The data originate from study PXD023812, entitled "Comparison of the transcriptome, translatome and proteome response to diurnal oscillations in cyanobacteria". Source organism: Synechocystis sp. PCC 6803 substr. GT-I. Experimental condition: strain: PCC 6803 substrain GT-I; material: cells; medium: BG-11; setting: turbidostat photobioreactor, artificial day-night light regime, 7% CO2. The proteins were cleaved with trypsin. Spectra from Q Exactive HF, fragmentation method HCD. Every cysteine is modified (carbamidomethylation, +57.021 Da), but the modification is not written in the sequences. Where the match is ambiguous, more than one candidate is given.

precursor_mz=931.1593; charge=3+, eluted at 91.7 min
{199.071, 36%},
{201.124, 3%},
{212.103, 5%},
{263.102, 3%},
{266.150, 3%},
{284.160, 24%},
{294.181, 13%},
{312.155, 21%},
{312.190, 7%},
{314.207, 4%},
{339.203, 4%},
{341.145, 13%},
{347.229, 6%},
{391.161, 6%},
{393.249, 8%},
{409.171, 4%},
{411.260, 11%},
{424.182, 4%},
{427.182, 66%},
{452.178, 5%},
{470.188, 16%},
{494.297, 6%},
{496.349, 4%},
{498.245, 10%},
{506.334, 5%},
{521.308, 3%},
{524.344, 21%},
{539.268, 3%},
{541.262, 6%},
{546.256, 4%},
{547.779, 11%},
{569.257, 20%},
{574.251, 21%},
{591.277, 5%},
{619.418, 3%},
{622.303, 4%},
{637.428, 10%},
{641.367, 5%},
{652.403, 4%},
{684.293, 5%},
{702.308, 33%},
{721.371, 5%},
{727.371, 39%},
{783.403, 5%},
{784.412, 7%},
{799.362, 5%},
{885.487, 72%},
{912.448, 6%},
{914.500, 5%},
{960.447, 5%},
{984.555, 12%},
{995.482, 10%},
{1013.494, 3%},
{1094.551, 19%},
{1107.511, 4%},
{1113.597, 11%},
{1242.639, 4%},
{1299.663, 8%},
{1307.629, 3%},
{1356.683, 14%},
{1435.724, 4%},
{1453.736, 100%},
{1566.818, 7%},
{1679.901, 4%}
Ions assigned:
* 199.071 = b2
* 201.124 = internal-TV
* 212.103 = internal-PGG
* 263.102 = internal-DF
* 284.160 = a3
* 294.181 = internal-PIT-H2O
* 312.155 = b3
* 312.190 = internal-PIT
* 314.207 = internal-ITV
* 339.203 = internal-QPI
* 341.145 = internal-PGGE
* 347.229 = y3
* 391.161 = internal-DFQ
* 409.171 = b4-H2O
* 411.260 = internal-PITV
* 427.182 = b4
* 470.188 = internal-PGGEE
* 494.297 = y4
* 524.344 = internal-PITVL
* 539.268 = internal-PFFF
* 546.256 = a5
* 569.257 = internal-PGGEEV
* 574.251 = b5
* 637.428 = internal-PITVLL
* 641.367 = y5
* 684.293 = b6-H2O
* 702.308 = b6
* 727.371 = y13(2+)
* 799.362 = b7
* 885.487 = y7
* 912.448 = b8
* 984.555 = y8
* 995.482 = b9-H2O
* 1013.494 = b9
* 1094.551 = b10-H2O
* 1113.597 = y9
* 1242.639 = y10
* 1299.663 = y11
* 1356.683 = y12
* 1435.724 = y13-H2O
* 1453.736 = y13
* 1566.818 = y14
* 1679.901 = y15
Proposed peptide: [Delta:H(2)C(2)]-DGIDFQPITVLLPGGEEVPFFFTVK, 0.90
Modified residues: an acetaldehyde adduct on the N-terminus; Calculated monoisotopic mass: 2790.4520 Da; Matched intensity: 86%; Source protein: Photosystem II extrinsic protein O (psbO, P10549); Organism: Synechocystis sp.; Measured neutral mass: 2790.456 Da